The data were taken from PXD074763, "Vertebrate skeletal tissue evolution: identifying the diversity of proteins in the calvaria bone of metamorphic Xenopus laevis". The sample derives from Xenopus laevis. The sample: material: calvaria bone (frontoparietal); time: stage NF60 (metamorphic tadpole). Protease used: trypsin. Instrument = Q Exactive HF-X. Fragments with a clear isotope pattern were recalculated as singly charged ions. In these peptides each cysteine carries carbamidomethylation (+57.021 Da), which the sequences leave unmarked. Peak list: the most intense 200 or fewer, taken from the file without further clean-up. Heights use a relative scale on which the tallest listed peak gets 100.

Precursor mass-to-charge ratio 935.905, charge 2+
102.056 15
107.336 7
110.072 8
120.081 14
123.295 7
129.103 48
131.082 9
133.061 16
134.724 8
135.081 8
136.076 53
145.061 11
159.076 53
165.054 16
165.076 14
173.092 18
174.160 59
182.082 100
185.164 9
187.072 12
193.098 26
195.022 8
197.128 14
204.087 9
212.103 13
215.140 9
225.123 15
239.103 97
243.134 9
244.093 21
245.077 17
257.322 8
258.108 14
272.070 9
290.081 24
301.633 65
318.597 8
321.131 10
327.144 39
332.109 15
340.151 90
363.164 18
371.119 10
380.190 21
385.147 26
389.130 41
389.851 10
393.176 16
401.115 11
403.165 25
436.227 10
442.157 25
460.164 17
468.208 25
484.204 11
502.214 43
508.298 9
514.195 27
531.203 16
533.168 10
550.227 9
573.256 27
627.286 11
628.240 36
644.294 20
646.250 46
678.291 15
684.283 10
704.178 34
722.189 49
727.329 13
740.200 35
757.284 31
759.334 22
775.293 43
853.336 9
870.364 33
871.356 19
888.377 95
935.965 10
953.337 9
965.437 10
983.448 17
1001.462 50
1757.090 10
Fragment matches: 102.056 [a1], 136.076 [Imm-Y], 182.082 [y1], 215.140 [a2], 225.123 [b2-H2O], 239.103 [y2], 243.134 [b2], 258.108 [internal DAA], 332.109 [internal SED], 340.151 [y3], 389.130 [internal GSED], 393.176 [y4-H2O], 403.165 [internal CEI], 468.208 [b4-H2O], 533.168 [internal DQCE], 628.240 [b5-H2O], 646.250 [b5], 757.284 [b6-H2O], 775.293 [b6], 871.356 [b7-NH3], 888.377 [b7], 1001.462 [b8]
Suggested sequence: ELDQCEILGSEDAATGY (near certain)
Intensity explained: 42% | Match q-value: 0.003 | Taxon: Xenopus laevis | Specificity: one end was not made by the enzyme | Residues the ladder does not order: E1-L2, D3-C5, G9-A14